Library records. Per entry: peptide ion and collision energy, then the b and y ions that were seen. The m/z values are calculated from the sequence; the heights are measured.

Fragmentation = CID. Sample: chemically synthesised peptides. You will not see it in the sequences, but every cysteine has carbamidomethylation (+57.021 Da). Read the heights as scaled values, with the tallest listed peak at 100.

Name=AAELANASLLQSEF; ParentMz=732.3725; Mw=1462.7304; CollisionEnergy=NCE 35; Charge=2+
641.325   100 b7
823.420   89 y7
1082.584   74 b11
954.525   66 b10
623.304   63 y5
1008.500   50 y9
841.441   45 b9
510.219   43 y4
456.245   34 b5
894.457   34 y8
570.288   28 b6
382.161   22 y3
1079.537   22 y10
1298.659   20 b13
1169.616   15 b12
385.208   14 b4
1192.621   11 y11
272.124   6 b3
295.129   3 y2
736.388   2 y6
1321.663   1 y12

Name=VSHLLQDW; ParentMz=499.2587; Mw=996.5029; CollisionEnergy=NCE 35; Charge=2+
678.393   100 b6
793.420   98 b7
320.124   84 y2
550.335   43 b5
205.097   41 y1
448.183   22 y3
437.251   16 b4
397.214   11 b7^2+
561.267   9 y4
324.167   7 b3
674.351   6 y5
187.108   4 b2
811.410   3 y6
898.442   2 y7
339.700   1 b6^2+
219.129   1 b4^2+
449.725   1 y7^2+
406.208   1 y6^2+

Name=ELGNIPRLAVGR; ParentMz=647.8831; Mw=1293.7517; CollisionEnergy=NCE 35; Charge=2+
583.362   100 y11^2+
1120.647   10 b11
526.820   10 y10^2+
527.282   10 b5
384.746   9 y7^2+
515.330   9 y5
768.484   5 y7
441.288   5 y8^2+
402.246   4 y4
964.557   4 b9
1063.626   4 b10
414.198   4 b4
498.309   3 y9^2+
780.436   3 b7
893.520   2 b8
331.209   2 y3
232.140   2 y2
624.335   2 b6
243.134   1 b2
1052.632   1 y10
881.568   1 y8
1165.716   1 y11
336.219   1 y6^2+
532.317   1 b10^2+
447.264   1 b8^2+
390.722   1 b7^2+
671.431   1 y6
995.611   1 y9
300.155   1 b3

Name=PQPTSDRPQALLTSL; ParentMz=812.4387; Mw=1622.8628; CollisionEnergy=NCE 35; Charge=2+
1398.759   100 y13
652.852   42 b12^2+
703.375   39 b13^2+
699.883   37 y13^2+
1191.612   18 b11
596.309   16 b11^2+
746.891   16 b14^2+
998.599   15 y9
782.379   11 b7
626.278   10 b6
1304.696   10 b12
1078.528   9 b10
842.498   6 y8
1007.490   5 b9
1200.658   5 y11
433.266   3 y4
1113.626   3 y10
539.767   3 b10^2+
320.182   3 y3
546.350   2 y5
763.912   2 y14^2+
1301.706   2 y12
617.387   2 y6
504.249   1 b9^2+
511.251   1 b5
557.317   1 y10^2+
424.219   1 b4
745.445   1 y7
879.432   1 b8
1405.743   1 b13
226.119   1 b2
651.357   1 y12^2+
391.693   1 b7^2+
323.171   1 b3
1526.817   1 y14
440.220   1 b8^2+

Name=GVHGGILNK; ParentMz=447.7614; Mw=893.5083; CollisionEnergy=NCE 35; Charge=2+
369.716   100 y7^2+
601.367   28 y6
419.251   25 y8^2+
544.345   9 y5
294.156   9 b3
748.410   8 b8
261.145   7 b6^2+
261.156   7 y2
634.367   6 b7
374.240   6 y3
374.709   6 b8^2+
738.426   5 y7
408.199   4 b5
351.178   3 b4
521.283   3 b6
147.113   3 y1
244.166   2 y4^2+
301.187   2 y6^2+
487.324   1 y4
157.097   1 b2
204.603   1 b5^2+
272.676   1 y5^2+
176.092   1 b4^2+
837.494   1 y8

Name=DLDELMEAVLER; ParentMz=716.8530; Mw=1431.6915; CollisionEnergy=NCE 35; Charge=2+
587.351   100 y5
847.434   76 y7
516.314   61 y4
1016.461   58 b9
846.355   58 b7
417.246   51 y3
586.272   38 b5
1129.545   38 b10
917.392   37 b8
960.518   35 y8
304.162   28 y2
473.188   21 b4
1258.587   21 b11
344.145   12 b3
545.284   11 y9^2+
1089.561   11 y9
659.340   10 y11^2+
1204.588   8 y10
229.118   4 b2
424.221   2 y7^2+
717.312   1 b6

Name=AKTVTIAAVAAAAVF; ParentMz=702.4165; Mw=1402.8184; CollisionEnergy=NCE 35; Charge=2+
570.343   100 b13^2+
619.877   72 b14^2+
855.530   62 b9
1139.678   46 b13
534.824   38 b12^2+
549.303   37 y6
685.424   24 b7
614.387   22 b6
926.567   22 b10
756.461   19 b8
1068.641   18 b12
997.604   14 b11
265.155   12 y2
648.372   10 y7
499.306   8 b11^2+
790.446   7 y9
478.266   6 y5
501.303   5 b5
719.409   5 y8
407.229   4 y4
463.787   4 b10^2+
1004.578   3 y11
1238.747   3 b14
400.255   3 b4
336.192   2 y3
903.530   2 y10
428.269   1 b9^2+
1103.646   1 y12
301.187   1 b3
200.139   1 b2
1204.694   1 y13
343.216   1 b7^2+

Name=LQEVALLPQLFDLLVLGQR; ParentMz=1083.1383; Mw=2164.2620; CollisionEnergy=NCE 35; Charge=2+
1398.810   100 y12
767.466   26 b7
1511.894   12 y13
1060.615   12 y9
654.382   11 b6
473.283   7 y4
913.547   6 y8
572.352   5 y5
798.520   4 y7
992.578   4 b9
1624.979   4 y14
1593.925   4 b14
685.436   4 y6
1692.994   3 b15
1173.699   3 y10
651.382   3 y11^2+
898.046   3 y16^2+
1026.596   3 y18^2+
1252.730   3 b11
1105.662   2 b10
541.298   2 b5
1696.016   2 y15
360.199   2 y3
756.451   2 y13^2+
864.519   2 b8
1806.078   2 b16
470.261   2 b4
848.511   1 y15^2+
371.193   1 b3
587.353   1 y10^2+
1924.127   1 y17
1480.841   1 b13
1301.758   1 y11
1991.158   1 b18
1863.099   1 b17
1367.757   1 b12
1795.084   1 y16
303.178   1 y2

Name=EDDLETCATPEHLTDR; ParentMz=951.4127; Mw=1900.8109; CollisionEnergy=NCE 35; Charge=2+
867.432   100 y7
968.480   27 y8
1300.595   25 y11
1039.517   24 y9
1199.547   20 y10
641.337   19 y5
829.378   19 y14^2+
771.865   14 y13^2+
934.346   11 b8
1035.394   8 b9
1511.632   8 b13
391.194   7 y3
504.278   7 y4
650.801   6 y11^2+
1429.638   5 y12
1727.707   5 b15
1398.548   4 b12
715.322   4 y12^2+
886.891   4 y15^2+
770.379   4 y6
602.230   3 b5
703.278   3 b6
863.309   2 b7
1261.489   2 b11
473.188   2 b4
1612.680   1 b14
360.104   1 b3
864.357   1 b15^2+
484.743   1 y8^2+
600.277   1 y10^2+
290.146   1 y2
756.320   1 b13^2+
1542.722   1 y13
1657.749   1 y14
520.262   1 y9^2+
1772.776   1 y15
1132.446   1 b10

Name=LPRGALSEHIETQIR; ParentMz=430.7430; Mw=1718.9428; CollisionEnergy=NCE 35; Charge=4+
536.294   100 y14^3+
556.788   8 y9^2+
481.264   5 b9^2+
495.304   3 b5
646.352   3 y5
503.943   3 y13^3+
613.330   2 y10^2+
517.309   2 y4
409.223   2 y10^3+
380.222   2 y6^2+
448.751   2 y7^2+
304.698   2 b6^2+
288.203   2 y2
513.272   1 y8^2+
371.528   1 y9^3+
424.267   1 b4
602.328   1 b11^2+
759.436   1 y6
412.735   1 b8^2+
248.156   1 b5^2+
416.262   1 y3
401.888   1 b11^3+
321.179   1 b9^3+
358.873   1 b10^3+
608.388   1 b6
652.852   1 b12^2+
175.119   1 y1
824.462   1 b8
716.881   1 b13^2+
677.360   1 y12^2+
367.245   1 b3
259.158   1 y4^2+
348.214   1 b7^2+
211.144   1 b2
451.909   1 y12^3+
212.637   1 b4^2+
435.570   1 b12^3+
184.126   1 b3^2+
478.256   1 b13^3+
144.605   1 y2^2+
695.420   1 b7
515.951   1 b14^3+
896.495   1 y7
208.634   1 y3^2+
755.410   1 y13^2+
323.680   1 y5^2+
773.423   1 b14^2+

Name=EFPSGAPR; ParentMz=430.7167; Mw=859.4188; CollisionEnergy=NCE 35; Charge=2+
292.661   100 y6^2+
584.315   25 y6
272.172   22 y2
277.118   12 b2
366.195   8 y7^2+
400.230   7 y4
343.209   5 y3
487.262   5 y5
731.383   3 y7
175.119   1 y1
686.314   1 b7
589.262   1 b6
461.203   1 b4
200.619   1 y4^2+
518.225   1 b5

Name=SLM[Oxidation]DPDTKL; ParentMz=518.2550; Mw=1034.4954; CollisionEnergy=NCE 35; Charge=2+
835.387   100 y7
418.197   91 y7^2+
688.351   79 y6
573.324   69 y5
463.186   39 b4
361.245   32 y3
776.313   31 b7
675.265   23 b6
904.408   20 b8
201.123   19 b2
474.739   15 y8^2+
348.159   15 b3
452.708   13 b8^2+
260.197   11 y2
476.271   4 y4
560.238   1 b5
287.166   1 y5^2+
948.471   1 y8

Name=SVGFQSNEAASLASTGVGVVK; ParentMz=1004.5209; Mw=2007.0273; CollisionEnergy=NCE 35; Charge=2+
817.478   100 y9
1017.594   86 y11
1088.631   73 y12
746.441   73 y8
1159.668   63 y13
930.562   49 y10
1489.786   39 y16
659.409   34 y7
558.361   33 y6
911.471   26 y19^2+
1402.754   23 y15
1288.711   21 y14
402.271   19 y4
1262.601   19 b13
991.448   18 b10
849.374   14 b8
920.411   14 b9
1191.564   13 b12
961.005   12 y20^2+
1349.633   10 b14
882.960   10 y18^2+
1606.771   10 b17
809.426   10 y17^2+
1078.480   9 b11
501.340   9 y5
1450.681   9 b15
1762.861   8 b19
720.331   7 b7
519.256   7 b5
1617.844   7 y17
1861.929   5 b20
606.288   4 b6
391.198   4 b4
745.396   3 y16^2+
345.250   2 y3
1507.702   2 b16
1663.792   2 b18
1821.934   1 y19
509.301   1 y11^2+
580.338   1 y13^2+
1764.913   1 y18

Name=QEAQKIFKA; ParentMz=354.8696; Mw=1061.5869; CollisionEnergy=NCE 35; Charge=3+
403.250   100 y7^2+
365.218   71 y3
303.702   69 y5^2+
478.302   39 y4
239.655   34 y4^2+
367.732   24 y6^2+
487.277   12 b8^2+
467.771   10 y8^2+
258.108   7 b2
329.146   6 b3
585.299   5 b5
218.150   4 y2
457.204   3 b4
183.113   2 y3^2+
606.397   2 y5
293.153   1 b5^2+
423.229   1 b7^2+
734.456   1 y6